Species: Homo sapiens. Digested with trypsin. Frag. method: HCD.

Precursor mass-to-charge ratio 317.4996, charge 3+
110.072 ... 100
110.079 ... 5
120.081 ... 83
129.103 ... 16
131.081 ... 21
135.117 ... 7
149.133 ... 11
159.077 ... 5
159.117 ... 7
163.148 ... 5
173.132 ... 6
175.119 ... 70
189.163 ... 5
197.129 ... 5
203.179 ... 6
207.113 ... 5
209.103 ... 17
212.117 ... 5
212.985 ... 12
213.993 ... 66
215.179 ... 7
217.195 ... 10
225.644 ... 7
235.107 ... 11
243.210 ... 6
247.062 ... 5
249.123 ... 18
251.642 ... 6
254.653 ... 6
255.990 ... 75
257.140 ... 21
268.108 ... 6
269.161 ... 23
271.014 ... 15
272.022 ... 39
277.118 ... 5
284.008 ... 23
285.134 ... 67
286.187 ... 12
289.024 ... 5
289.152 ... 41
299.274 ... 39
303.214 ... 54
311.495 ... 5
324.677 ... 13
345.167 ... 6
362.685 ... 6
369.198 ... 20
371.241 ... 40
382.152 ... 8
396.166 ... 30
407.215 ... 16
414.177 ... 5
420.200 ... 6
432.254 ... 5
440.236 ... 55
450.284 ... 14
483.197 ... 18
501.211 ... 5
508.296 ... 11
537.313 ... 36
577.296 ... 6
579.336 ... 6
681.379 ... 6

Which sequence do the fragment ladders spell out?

For precursor m/z 317.4996 and charge 3+: neutral mass 949.477 Da.

y-ion series, C-terminus onward, starting at 19.018 (water plus a proton):
y1 175.119: +156.101 = R
y2 303.214: +128.095 = K
y3 450.284: +147.070 = F
y4 537.313: +87.029 = S
Intact peptide (MH+) less the final y ion: 413.17 = an unresolved gap

In the b series, reading runs from the N-terminus and begins at a proton (1.007):
b2 285.134: +284.127 = a gap that fits F + H (order open)
b3 414.177: +129.043 = E
b4 501.211: +87.034 = S
How far from the last b ion to MH+ minus water? 431.26 = an unresolved gap

Putting the steps together: [284.127]ESFKR. This is not a full sequence.

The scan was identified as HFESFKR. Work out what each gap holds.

The gap of 284.127 is HF, calculated 284.127.
Its calculated mass is 949.477 Da, and the precursor gives 949.477.

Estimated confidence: 99%
Assignments:
imm(H)	110.072
imm(F)	120.081
y1+	175.119
SF-CO internal	207.113
y3++	225.644
SF internal	235.107
FE-CO internal	249.123
a2+	257.140
y4++	269.161
FE internal	277.118
b2+	285.134
y2-NH3+	286.187
y2+	303.214
p-H2O+++	311.495
y5-H2O++	324.677
b3-H2O+	396.166
y6++	407.215
b3+	414.177
y3+	450.284
b4-H2O+	483.197
b4+	501.211
y4+	537.313